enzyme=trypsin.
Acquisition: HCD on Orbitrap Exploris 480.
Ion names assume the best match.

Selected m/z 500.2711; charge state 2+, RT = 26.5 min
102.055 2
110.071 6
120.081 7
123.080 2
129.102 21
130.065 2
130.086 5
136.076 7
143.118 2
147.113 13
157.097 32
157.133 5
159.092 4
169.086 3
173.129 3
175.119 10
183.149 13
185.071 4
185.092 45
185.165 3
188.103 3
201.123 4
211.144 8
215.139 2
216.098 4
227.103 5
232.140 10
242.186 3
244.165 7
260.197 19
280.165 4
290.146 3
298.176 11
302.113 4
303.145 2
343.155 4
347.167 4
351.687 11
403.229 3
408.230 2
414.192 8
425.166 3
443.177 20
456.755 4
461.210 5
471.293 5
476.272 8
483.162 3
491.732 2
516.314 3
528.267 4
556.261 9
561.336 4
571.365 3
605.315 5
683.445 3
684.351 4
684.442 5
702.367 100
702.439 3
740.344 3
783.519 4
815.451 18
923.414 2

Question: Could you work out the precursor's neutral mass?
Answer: Result 998.528 Da; calc: (m/z − 1.00728) × 2.

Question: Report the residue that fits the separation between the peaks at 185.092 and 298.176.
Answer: Measured gap 113.084 versus residue mass 113.084: a match to leucine or isoleucine (L/I).

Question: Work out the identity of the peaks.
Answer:
147.11: y1 +K
260.20: y2 +L
476.27: y4 +TD
605.32: y5 +E
702.37: y6 +P
351.69: y6 2+
815.45: y7 +L
408.23: y7 2+
456.76: y8 2+ +P
185.09: b2 +SP
298.18: b3 +L
740.34: b7
129.10: y1-H2O
130.09: y1-NH3
242.19: y2-H2O
684.35: y6-H2O
280.17: b3-H2O
157.10: a2
183.15: internal-PL-CO
211.14: internal-PL
227.10: internal-PE
443.18: internal-PETD
556.26: internal-PETDL
102.06: imm E

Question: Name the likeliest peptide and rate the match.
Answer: SPLPETDLK
Certainty: high, 99%
Lower-ranked matches: none

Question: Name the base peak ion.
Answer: Ion: y6. m/z: 702.367. Corresponds to the last 6 residues (PETDLK), charge 1+.

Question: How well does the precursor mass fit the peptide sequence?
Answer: With a calculated m/z of 500.2715, the error comes to -0.8 ppm.

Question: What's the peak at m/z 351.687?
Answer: m/z 351.687 is due to y6 2+, that is, the last 6 residues (PETDLK), charge 2+.

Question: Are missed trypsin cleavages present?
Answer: No, none.